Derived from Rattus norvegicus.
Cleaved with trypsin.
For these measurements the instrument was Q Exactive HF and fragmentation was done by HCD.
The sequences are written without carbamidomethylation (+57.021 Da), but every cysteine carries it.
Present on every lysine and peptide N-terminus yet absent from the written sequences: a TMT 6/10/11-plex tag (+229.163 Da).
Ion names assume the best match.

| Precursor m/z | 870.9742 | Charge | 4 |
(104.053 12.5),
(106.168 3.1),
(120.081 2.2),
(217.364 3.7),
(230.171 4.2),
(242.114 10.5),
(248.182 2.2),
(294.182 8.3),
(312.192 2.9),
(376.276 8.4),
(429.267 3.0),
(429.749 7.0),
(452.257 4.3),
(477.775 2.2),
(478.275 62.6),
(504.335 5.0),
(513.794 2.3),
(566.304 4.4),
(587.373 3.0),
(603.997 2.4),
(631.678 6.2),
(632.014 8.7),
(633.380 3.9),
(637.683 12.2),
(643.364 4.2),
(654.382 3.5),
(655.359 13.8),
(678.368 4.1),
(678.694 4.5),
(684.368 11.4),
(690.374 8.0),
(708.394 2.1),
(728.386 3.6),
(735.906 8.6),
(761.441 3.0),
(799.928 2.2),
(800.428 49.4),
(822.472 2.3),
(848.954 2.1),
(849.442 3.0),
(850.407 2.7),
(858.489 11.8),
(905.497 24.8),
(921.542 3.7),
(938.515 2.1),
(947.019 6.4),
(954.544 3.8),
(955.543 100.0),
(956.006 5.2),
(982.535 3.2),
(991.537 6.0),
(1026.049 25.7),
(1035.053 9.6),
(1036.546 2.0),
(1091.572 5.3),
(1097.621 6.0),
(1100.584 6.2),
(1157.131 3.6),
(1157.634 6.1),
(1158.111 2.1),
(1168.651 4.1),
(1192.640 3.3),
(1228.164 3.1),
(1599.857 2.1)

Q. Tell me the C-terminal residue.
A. Lysine, i.e. K.

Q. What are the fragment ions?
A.
- 376.276: y1 +K
- 504.335: y2 +Q
- 633.380: y3 +E
- 761.441: y4 +Q
- 858.489: y5 +P
- 429.749: y5(2+)
- 955.543: y6 +P
- 478.275: y6(2+)
- 513.794: y7(2+) +A
- 1097.621: y8 +A
- 1168.651: y9 +A
- 429.267: b2 +QA
- 654.382: b4 +PQ
- 822.472: b6 +PA
- 921.542: b7 +V
- 643.364: b10(2+) +HVQ
- 735.906: b12(2+) +GQ
- 1599.857: b13 +E
- 800.428: b13(2+)
- 848.954: b14(2+) +P
- 905.497: b15(2+) +L
- 991.537: b17(2+) +TA
- 1035.053: b18(2+) +S
- 1100.584: b19(2+) +M
- 1157.131: b20(2+) +L
- 1192.640: b21(2+) +A
- 1228.164: b22(2+) +A
- 938.515: y6-NH3
- 947.019: b16-H2O(2+)
- 982.535: b17-H2O(2+)
- 1026.049: b18-H2O(2+)
- 1091.572: b19-H2O(2+)
- 294.182: internal PLT-H2O
- 312.192: internal PLT
- 104.053: Imm-M
- 230.171: tag ion
- 1157.634: b20(2+) M+1

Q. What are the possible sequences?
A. QAPQPAVHVQGQEPLTASMLAAAPPQEQK (prob. 0.99)

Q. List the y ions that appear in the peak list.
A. y1, y2, y3, y4, y5, y6, y7, y8 and y9.

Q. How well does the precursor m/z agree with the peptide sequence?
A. The calculated m/z comes out at 870.9723, for an error of +2.2 ppm.